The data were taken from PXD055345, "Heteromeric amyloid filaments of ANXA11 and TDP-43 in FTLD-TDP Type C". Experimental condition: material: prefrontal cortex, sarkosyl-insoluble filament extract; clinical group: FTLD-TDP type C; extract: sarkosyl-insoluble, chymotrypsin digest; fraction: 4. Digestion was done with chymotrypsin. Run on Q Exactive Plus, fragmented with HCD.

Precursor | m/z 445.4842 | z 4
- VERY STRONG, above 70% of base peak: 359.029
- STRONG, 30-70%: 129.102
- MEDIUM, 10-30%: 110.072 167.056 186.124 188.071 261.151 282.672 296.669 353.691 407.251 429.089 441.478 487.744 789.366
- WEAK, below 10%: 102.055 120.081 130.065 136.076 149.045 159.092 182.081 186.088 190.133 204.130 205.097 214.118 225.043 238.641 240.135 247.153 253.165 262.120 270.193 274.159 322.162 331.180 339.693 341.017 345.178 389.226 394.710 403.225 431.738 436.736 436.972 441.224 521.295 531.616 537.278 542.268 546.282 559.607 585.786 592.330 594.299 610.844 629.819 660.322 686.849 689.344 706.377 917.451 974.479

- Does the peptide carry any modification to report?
  Nope.

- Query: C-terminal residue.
  Tryptophan, W.

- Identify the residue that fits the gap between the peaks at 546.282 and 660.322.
  A difference of 114.040 is observed; it matches asparagine (N), residue mass 114.043.

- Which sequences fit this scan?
  * LRHNANVGKENRQGW, 99%

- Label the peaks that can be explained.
  261.151 = b4^2, 407.251 = b3, 487.744 = y8^2, 110.072 = imm(H), 353.691 = b6^2, 296.669 = b5^2, 186.124 = internal-GK, 441.478 = prec-NH3^4+i, 789.366 = y6, 521.295 = b4, 594.299 = y10^2, 159.092 = imm(W), 660.322 = y5, 974.479 = y8, 537.278 = y9^2, 441.224 = prec-NH3^4, 253.165 = b2-NH3, 270.193 = b2, 345.178 = b6-NH3^2, 706.377 = b6, 394.710 = b7-NH3^2, 186.088 = internal-NA, 205.097 = y1, 204.130 = b3^2, 262.120 = y2, 592.330 = b5, 214.118 = internal-NV, 585.786 = y10-NH3^2, 689.344 = b6-NH3, 102.055 = imm(E), 431.738 = b8^2, 629.819 = y11^2, 546.282 = y4, 403.225 = b7^2, 917.451 = y7

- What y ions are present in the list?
  y1, y2, y4, y5, y6, y7, y8, y9, y10 and y11.

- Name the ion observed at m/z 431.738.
  m/z 431.738 is due to b8^2, that is, the first 8 residues (LRHNANVG), charge 2+.

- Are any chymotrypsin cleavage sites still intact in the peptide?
  No cut occurred after L1, so the count is 1.

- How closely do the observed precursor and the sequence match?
  m/z (calc) = 445.4844; error = -0.4 ppm.